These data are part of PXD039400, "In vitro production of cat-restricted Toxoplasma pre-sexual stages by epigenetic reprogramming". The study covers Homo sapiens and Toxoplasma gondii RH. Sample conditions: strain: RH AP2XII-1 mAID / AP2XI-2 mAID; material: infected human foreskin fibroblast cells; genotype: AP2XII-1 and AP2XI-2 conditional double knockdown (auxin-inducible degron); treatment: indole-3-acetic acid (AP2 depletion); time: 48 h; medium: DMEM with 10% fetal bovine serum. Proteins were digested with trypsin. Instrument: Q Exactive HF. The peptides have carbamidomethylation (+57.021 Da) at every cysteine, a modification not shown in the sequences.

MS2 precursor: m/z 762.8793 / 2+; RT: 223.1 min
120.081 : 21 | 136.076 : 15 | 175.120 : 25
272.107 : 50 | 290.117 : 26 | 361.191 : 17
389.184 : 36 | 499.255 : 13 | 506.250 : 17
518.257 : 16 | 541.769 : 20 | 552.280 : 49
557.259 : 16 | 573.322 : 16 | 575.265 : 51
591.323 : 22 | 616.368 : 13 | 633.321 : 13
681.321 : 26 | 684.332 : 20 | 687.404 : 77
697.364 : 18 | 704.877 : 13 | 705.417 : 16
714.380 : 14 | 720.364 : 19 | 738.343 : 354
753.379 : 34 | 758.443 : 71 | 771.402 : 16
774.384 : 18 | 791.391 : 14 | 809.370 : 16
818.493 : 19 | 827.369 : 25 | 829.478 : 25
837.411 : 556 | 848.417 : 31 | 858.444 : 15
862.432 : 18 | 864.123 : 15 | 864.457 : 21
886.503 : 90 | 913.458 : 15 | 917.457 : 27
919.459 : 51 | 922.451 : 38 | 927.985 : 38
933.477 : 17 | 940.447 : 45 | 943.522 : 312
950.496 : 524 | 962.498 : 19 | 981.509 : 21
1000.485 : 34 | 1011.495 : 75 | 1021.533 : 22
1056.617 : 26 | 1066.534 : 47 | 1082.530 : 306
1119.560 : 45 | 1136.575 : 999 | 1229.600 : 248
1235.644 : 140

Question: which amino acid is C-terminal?
Arginine, i.e. R.

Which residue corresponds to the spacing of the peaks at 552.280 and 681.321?
The gap comes to 129.041. The residue that fits is glutamate (E), residue mass 129.043.

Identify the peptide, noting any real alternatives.
ASMVWIVGEYVDR (99%)

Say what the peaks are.
y9: 1136.58
y7: 837.41
y8: 950.50
y6: 738.34
y10: 1235.64
b5: 575.27
b3-H2O: 272.11
y4: 552.28
b4: 389.18
b3: 290.12
y5: 681.32
y1: 175.12
y8-NH3: 933.48
a4: 361.19
b5-H2O: 557.26
immonium Y: 136.08